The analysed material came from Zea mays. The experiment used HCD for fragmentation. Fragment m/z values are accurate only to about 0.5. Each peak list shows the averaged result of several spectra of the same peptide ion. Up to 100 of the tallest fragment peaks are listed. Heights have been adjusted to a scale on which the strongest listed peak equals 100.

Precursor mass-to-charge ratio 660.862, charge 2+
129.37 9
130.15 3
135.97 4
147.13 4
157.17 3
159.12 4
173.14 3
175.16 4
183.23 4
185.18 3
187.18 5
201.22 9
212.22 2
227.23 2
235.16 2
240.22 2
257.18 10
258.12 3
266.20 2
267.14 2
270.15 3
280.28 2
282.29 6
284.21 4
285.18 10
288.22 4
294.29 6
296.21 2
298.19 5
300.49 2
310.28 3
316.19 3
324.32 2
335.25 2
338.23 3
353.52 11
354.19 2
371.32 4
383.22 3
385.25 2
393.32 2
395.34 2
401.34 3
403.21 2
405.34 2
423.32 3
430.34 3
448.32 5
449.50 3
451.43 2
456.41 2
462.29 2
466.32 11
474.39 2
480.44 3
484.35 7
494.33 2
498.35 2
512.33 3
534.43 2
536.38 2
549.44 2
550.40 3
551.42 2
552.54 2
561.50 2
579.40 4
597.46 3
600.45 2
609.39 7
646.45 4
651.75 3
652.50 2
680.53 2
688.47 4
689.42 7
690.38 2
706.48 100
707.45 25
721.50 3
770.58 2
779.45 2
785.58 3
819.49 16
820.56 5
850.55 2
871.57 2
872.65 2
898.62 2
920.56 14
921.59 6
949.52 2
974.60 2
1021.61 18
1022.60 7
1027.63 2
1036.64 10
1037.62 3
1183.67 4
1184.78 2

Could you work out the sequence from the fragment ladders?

Since the precursor at m/z 660.862 has charge 2+, its neutral mass is 1319.709 Da.

Stepping through the y ions from the C-terminus, beginning from water plus a proton (19.018):
y1 175.16: +156.14 = R
y2 338.23: +163.07 = Y
y4 512.33: +174.10 = a gap consistent with A + C, or S + S
y5 609.39: +97.06 = P
y6 706.48: +97.09 = P
y7 819.49: +113.01 = L/I
y8 920.56: +101.07 = T
y9 1021.61: +101.05 = T
Step from the final y ion to the whole peptide (MH+): 299.11 = a gap consistent with L/I + W

b ions read from the N-terminal end; the starting point is a proton (1.007):
b2 201.22: +200.21 = a gap consistent with A + E, or C + P, or L/I + S, or T + V
b4 401.34: +200.12 = a gap consistent with A + E, or C + P, or L/I + S, or T + V

Between the cleavages of b 201.22 and y 1021.61, by the precursor mass: 98.89 = V

The steps fix {200.21}VTTLPP{174.10}YR, where a mass stands for residues that they leave open. L stands for leucine or isoleucine, which have the same mass.

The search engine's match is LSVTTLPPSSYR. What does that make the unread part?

- LS: calculated 200.116, observed 200.21
- SS: calculated 174.064, observed 174.10
The whole peptide comes to 1319.709 Da, against 1319.709 measured.

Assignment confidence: confident, 99%
Fragment assignments:
706.48: y6
707.45: y6 iso1
1021.61: y9
819.49: y7
920.56: y8
353.52: y6 2+
201.22: b2
689.42: y6-NH3
484.35: b5-H2O
609.39: y5
1022.60: y9 iso1
282.29: b3-H2O
921.59: y8 iso1
820.56: y7 iso1
183.23: b2-H2O
175.16: y1
688.47: y6-H2O
383.22: b4-H2O
157.17: y1-H2O
512.33: y4
173.14: a2
338.23: y2
401.34: b4
597.46: b6-H2O
474.39: a5
494.33: y4-H2O
690.38: y6-NH3 iso1